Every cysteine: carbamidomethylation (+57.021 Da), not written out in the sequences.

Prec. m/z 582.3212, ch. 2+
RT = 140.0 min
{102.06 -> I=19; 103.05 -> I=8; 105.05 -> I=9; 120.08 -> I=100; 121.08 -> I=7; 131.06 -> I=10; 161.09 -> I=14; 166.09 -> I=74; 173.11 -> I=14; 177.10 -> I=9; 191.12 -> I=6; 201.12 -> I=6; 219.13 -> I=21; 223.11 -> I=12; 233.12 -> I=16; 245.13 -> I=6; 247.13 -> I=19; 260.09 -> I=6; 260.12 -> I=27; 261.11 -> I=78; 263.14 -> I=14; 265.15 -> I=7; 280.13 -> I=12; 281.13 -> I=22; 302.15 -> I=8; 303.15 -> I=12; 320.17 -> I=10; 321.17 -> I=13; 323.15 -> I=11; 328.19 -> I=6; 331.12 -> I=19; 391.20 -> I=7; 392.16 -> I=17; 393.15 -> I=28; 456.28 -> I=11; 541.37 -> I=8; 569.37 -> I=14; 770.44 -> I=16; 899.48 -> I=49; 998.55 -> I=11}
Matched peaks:
m/z 102.06: imm(E)
m/z 120.08: imm(F)
m/z 166.09: y1
m/z 265.15: y2
m/z 328.19: internal LDV
m/z 331.12: internal SNE
m/z 456.28: b4
m/z 541.37: a5
m/z 569.37: b5
m/z 770.44: b7
m/z 899.48: b8
m/z 998.55: b9
Potential peptides:
  KLDVISNEVF: confident, 99%
Modified residues: none
Elemental formula: C53H86N12O17
Monoisotopic mass: 1162.6234 Da
Matched intensity: 44%
Bonds covered: 5 of 9
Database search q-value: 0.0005
Measured neutral mass: 1162.628 Da
Peptide ends: one end was not made by the enzyme
Order not shown by the fragments: K1-V4, S6-N7

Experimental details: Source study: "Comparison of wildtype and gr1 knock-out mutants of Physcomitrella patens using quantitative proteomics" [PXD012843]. The sample was sourced from Physcomitrium patens. The sample: material: protonema; treatment: low light; mixed genotypes: wild type background (plastid roGFP2 sensor line) and gr1 knockout. Proteins were digested with trypsin. Acquisition details: instrument Q Exactive, fragmentation HCD.